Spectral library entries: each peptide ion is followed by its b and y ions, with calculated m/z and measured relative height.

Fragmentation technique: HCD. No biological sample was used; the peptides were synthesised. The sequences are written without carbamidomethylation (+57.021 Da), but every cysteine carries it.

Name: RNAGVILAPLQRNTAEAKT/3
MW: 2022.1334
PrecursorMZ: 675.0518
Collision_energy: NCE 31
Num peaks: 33
120.066 26 y_1
248.160 167 y_2
271.151 4 b_2
306.185 58 b_6^2
319.198 137 y_3
362.727 116 b_7^2
398.245 62 b_8^2
399.210 6 b_4
446.772 8 b_9^2
448.240 16 y_4
498.278 109 b_5
519.277 7 y_5
611.362 290 b_6
614.836 67 y_11^2
645.394 41 b_12^2
650.354 19 y_12^2
702.415 31 b_13^2
706.896 6 y_13^2
724.446 151 b_7
734.368 4 y_7
752.939 57 b_14^2
763.438 11 y_14^2
788.458 160 b_15^2
795.484 226 b_8
852.979 999 b_16^2
888.497 920 b_17^2
890.469 10 y_8
952.545 52 b_18^2
1005.620 6 b_10
1018.528 10 y_9
1131.612 6 y_10
1228.664 62 y_11
1299.702 11 y_12

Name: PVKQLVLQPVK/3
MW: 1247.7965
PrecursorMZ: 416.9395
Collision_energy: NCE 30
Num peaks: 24
147.113 259 y_1
172.121 7 y_3^2
197.128 214 b_2
227.145 33 b_4^2
246.181 72 y_2
283.687 99 b_5^2
325.223 118 b_3
333.221 76 b_6^2
343.234 999 y_3
389.763 32 b_7^2
453.282 294 b_4
453.792 73 b_8^2
471.293 62 y_4
502.319 9 b_9^2
526.845 47 y_9^2
566.366 161 b_5
576.379 22 y_10^2
584.377 498 y_5
665.434 102 b_6
683.445 159 y_6
778.519 39 b_7
796.529 53 y_7
906.577 31 b_8
924.588 48 y_8

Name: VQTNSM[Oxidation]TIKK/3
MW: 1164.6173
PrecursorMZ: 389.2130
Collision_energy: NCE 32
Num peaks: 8
147.113 999 y_1
228.134 281 b_2
275.208 749 y_2
362.207 82 y_6^2
388.292 75 y_3
489.340 306 y_4
636.375 100 y_5
723.407 475 y_6

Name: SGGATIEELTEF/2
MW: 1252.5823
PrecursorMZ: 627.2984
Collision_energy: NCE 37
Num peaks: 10
145.061 58 b_2
166.086 999 y_1
202.082 339 b_3
273.119 120 b_4
295.129 39 y_2
374.167 152 b_5
396.177 39 y_3
487.251 79 b_6
616.294 78 b_7
745.336 64 b_8

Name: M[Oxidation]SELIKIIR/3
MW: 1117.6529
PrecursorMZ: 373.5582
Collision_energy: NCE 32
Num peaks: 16
175.119 317 y_1
201.147 37 y_3^2
235.075 61 b_2
265.195 168 y_4^2
288.203 510 y_2
321.737 136 y_5^2
364.117 62 b_3
378.279 191 y_6^2
401.287 999 y_3
442.800 51 y_7^2
477.201 17 b_4
486.316 78 y_8^2
529.382 969 y_4
642.466 412 y_5
755.550 113 y_6
884.593 5 y_7

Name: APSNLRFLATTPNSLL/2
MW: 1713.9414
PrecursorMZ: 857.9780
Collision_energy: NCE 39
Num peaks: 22
132.102 137 y_1
169.097 406 b_2
245.186 320 y_2
256.129 250 b_3
332.218 28 y_3
370.172 322 b_4
446.261 24 y_4
450.259 354 b_8^2
483.256 288 b_5
485.777 142 b_9^2
543.314 479 y_5
639.357 859 b_6
644.361 62 y_6
786.426 311 b_7
899.510 759 b_8
970.547 736 b_9
1071.595 521 b_10
1172.642 999 b_11
1232.700 50 y_11
1383.738 119 b_13
1470.770 51 b_14
1546.859 39 y_14

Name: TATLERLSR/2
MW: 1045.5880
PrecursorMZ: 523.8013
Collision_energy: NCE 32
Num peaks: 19
173.092 849 b_2
175.119 999 y_1
262.151 167 y_2
266.172 686 y_4^2
274.140 287 b_3
330.693 38 y_5^2
375.235 250 y_3
387.235 131 y_6^2
436.745 22 b_8^2
437.759 321 y_7^2
473.277 251 y_8^2
516.266 75 b_5
531.336 147 y_4
660.379 49 y_5
672.367 124 b_6
773.463 54 y_6
785.452 76 b_7
872.484 365 b_8
874.510 96 y_7

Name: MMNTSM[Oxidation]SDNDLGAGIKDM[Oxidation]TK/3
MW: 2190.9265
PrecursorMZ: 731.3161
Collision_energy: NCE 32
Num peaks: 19
147.113 700 y_1
248.160 280 y_2
263.088 999 b_2
377.131 646 b_3
395.196 277 y_3
510.223 619 y_4
639.822 218 y_12^2
697.335 497 y_13^2
740.851 803 y_14^2
808.423 850 y_7
814.369 505 y_15^2
857.885 903 y_16^2
879.460 266 y_8
908.409 526 y_17^2
936.482 959 y_9
965.430 985 y_18^2
1049.566 360 y_10
1278.636 217 y_12
1480.695 251 y_14

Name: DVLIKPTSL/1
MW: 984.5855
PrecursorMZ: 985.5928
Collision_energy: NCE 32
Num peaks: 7
215.103 407 b_2
328.187 999 b_3
417.234 158 y_4
441.271 118 b_4
545.329 215 y_5
658.413 29 y_6
666.419 39 b_6

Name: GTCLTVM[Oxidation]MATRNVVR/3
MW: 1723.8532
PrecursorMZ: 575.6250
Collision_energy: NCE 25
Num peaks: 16
159.076 96 b_2
175.119 74 y_1
274.187 11 y_2
319.107 112 b_3
322.204 12 y_5^2
372.727 18 y_6^2
408.246 15 y_7^2
432.191 38 b_4
473.766 21 y_8^2
533.239 17 b_5
547.284 121 y_9^2
596.818 269 y_10^2
647.342 999 y_11^2
703.884 601 y_12^2
775.878 15 b_14^2
783.899 550 y_13^2